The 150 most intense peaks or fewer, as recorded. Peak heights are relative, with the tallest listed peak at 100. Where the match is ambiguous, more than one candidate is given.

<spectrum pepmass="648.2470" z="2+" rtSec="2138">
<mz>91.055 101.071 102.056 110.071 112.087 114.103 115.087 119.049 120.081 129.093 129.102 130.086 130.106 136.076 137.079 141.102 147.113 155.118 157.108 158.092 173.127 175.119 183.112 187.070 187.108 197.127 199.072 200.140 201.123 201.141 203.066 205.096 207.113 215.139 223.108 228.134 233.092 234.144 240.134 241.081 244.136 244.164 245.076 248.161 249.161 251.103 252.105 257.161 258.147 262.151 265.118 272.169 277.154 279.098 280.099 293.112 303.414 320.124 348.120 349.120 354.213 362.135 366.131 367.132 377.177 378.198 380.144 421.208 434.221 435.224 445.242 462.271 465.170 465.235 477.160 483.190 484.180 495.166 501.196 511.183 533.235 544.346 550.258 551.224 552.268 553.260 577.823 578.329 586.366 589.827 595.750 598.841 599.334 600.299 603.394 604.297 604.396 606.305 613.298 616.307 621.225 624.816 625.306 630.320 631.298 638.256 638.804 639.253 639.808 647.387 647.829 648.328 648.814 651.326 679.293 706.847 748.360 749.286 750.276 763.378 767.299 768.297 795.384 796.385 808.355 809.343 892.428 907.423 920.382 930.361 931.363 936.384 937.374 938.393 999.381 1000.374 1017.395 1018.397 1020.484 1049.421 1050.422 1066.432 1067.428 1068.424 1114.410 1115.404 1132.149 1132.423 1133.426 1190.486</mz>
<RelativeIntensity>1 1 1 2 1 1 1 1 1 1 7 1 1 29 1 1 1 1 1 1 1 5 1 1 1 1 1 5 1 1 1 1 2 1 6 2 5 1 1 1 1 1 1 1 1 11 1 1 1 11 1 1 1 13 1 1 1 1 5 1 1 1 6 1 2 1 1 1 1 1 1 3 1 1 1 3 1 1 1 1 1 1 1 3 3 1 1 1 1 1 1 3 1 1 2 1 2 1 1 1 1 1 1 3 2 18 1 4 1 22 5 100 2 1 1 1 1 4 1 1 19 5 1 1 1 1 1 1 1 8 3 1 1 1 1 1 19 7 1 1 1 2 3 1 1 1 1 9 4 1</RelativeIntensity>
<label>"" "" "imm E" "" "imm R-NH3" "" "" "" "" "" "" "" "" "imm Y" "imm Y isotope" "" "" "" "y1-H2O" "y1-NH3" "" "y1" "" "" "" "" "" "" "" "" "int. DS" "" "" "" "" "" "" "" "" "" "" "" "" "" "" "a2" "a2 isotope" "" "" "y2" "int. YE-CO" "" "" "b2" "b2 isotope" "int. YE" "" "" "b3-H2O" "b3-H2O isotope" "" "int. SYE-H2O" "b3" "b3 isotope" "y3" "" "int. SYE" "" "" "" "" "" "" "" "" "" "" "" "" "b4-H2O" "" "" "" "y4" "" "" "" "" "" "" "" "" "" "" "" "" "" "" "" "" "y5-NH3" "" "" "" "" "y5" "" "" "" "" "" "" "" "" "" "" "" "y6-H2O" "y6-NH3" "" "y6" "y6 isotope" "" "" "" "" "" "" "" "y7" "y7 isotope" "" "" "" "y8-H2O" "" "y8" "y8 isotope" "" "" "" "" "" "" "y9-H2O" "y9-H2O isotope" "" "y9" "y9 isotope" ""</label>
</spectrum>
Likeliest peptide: YDSYESC(pam)DSR
Reliability: 0.90
Modifications: propionamide on C7
Precursor error: +1.7 ppm
Explained intensity: 45%
Bonds covered: 9 of 9
Order not shown by the fragments: none

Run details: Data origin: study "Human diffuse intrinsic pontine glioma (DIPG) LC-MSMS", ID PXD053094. Species sampled: Homo sapiens. Sample conditions: material: anti-Flag immunoprecipitate from whole-cell lysate; extract: Flag affinity pull-down, SDS-PAGE gel bands. Digestion protease: trypsin. Tandem mass spectra were obtained on Q Exactive HF by means of HCD fragmentation.